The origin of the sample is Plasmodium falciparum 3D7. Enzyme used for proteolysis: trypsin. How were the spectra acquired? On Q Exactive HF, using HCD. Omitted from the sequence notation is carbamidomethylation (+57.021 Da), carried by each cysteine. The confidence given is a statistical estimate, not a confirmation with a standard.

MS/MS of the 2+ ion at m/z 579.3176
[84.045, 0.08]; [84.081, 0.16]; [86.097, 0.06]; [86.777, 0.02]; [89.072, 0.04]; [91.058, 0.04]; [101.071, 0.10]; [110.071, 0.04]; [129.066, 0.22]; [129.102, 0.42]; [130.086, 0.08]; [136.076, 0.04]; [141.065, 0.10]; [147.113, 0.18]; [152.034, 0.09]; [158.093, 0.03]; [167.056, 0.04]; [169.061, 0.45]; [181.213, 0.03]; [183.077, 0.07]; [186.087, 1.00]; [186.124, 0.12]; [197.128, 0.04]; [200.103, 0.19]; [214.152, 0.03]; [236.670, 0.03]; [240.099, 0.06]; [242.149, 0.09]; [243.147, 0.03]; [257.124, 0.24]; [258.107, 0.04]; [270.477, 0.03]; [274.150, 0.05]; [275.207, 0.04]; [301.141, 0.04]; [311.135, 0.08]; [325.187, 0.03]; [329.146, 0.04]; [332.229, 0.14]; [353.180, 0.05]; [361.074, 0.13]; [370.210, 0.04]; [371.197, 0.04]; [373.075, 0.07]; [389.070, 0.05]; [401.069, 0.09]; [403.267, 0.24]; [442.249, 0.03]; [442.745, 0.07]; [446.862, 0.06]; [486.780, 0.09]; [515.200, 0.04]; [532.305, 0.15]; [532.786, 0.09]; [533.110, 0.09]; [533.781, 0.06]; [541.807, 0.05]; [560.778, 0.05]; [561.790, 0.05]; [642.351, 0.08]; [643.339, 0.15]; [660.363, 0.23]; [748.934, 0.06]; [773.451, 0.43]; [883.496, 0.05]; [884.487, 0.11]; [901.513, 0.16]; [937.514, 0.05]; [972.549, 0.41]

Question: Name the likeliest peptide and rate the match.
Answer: GQAQLQEAGKK (confidence 99%)

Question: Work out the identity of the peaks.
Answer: 84.05 imm. E-H2O | 84.08 imm. K-NH3 | 86.10 imm. L/I | 101.07 imm. Q | 129.07 internal AG | 129.10 y1-H2O | 130.09 y1-NH3 | 147.11 y1 | 158.09 a2 | 169.06 b2-NH3 | 186.09 b2 | 186.12 internal GK | 200.10 internal QA | 240.10 b3-NH3 | 242.15 internal QL | 257.12 b3 | 258.11 internal QE | 275.21 y2 | 311.14 internal QEA-H2O | 329.15 internal QEA | 332.23 y3 | 370.21 internal QLQ | 403.27 y4 | 442.25 y8-H2O++ | 442.75 y8-NH3++ | 486.78 y9++ | 532.31 y5 | 541.81 y10-H2O++ | 642.35 y6-H2O | 643.34 y6-NH3 | 660.36 y6 | 773.45 y7 | 883.50 y8-H2O | 884.49 y8-NH3 | 901.51 y8 | 972.55 y9

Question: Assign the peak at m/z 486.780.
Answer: The peak at m/z 486.780 is assigned to y9++, which represents the last 9 residues (AQLQEAGKK), charge 2+.

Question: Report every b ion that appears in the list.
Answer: b2 and b3.

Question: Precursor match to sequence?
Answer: Taking 579.3173 as the calculated m/z, the error equals +0.5 ppm.